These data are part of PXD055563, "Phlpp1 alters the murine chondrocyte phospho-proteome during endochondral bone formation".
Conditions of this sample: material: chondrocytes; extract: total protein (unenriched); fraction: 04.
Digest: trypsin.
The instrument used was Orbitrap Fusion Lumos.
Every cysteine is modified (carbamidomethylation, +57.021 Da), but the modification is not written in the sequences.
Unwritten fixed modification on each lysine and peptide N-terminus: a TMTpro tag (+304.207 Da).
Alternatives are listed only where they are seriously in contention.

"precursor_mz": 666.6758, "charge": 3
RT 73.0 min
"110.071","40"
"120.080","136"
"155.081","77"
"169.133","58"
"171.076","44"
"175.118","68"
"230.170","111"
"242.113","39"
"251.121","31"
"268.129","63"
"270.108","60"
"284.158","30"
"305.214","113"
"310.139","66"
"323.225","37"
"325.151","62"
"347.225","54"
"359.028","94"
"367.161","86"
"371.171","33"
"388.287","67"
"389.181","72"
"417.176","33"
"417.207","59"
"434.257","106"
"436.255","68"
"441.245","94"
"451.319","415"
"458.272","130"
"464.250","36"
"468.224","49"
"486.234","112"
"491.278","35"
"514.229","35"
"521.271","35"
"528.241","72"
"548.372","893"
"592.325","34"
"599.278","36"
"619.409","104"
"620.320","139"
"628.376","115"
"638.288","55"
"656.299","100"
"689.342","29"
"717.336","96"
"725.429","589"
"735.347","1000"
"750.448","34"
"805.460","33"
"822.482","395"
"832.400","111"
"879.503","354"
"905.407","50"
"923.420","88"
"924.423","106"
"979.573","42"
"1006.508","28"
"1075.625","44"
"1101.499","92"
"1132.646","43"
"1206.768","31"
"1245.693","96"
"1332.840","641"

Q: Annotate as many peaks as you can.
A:
- 735.35: b4
- 548.37: y2
- 451.32: y1
- 620.32: b3
- 120.08: Imm-F
- 305.21: cleaved tag
- 832.40: b5
- 434.26: b1
- 619.41: y3
- 717.34: b4-H2O
- 1101.50: b8
- 367.16: internal-PPDG
- 310.14: internal-DPP
- 270.11: internal-PDG
- 514.23: internal-PPDGF
- 491.28: b2
- 750.45: y4
- 592.33: a3
- 417.18: internal-PDGF

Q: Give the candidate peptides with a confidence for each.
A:
1) EGEDPPDGFMAPK (firm)